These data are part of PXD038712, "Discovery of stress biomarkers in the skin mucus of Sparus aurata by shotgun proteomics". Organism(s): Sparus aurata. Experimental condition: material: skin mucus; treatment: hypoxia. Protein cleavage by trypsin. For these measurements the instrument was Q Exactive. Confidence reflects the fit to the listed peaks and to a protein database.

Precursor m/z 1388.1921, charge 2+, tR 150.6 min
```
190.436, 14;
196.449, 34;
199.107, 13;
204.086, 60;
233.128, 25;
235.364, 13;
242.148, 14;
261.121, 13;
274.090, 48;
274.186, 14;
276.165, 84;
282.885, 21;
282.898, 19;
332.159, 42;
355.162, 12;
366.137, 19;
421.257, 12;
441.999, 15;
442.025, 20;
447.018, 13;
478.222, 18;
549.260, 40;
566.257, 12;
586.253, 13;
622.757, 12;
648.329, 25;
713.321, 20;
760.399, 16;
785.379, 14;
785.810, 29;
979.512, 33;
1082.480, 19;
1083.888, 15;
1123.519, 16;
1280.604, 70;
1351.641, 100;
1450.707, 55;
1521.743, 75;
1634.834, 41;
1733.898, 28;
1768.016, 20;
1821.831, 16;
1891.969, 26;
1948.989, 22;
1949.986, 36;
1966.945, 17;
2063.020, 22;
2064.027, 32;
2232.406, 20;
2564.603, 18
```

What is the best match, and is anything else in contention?
FSPYAFNGGTVLAVAGEDFAIVASDTR
Est. probability: 90%

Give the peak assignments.
y2 276.165, y4 478.222, y5 549.260, y6 648.329, y9 979.512, y12 1280.604, y13 1351.641, y14 1450.707, y15 1521.743, y16 1634.834, y17 1733.898, y19 1891.969, y20 1948.989, y21 2063.020, b3 332.159, b5 566.257, b6 713.321, b11-H2O 1123.519, int PY-CO 233.128, int AVA 242.148, int PY 261.121, y20 isotope 1949.986, y21 isotope 2064.027

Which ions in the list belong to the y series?
y2, y4, y5, y6, y9, y12, y13, y14, y15, y16, y17, y19, y20 and y21.

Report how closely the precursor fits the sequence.
We calculate m/z 1388.1849, so the error is +5.2 ppm.

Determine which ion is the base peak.
m/z 1351.641 represents y13, namely the last 13 residues (AGEDFAIVASDTR), charge 1+.

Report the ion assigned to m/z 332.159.
The ion observed at m/z 332.159 is b3. It represents the first 3 residues (FSP), charge 1+.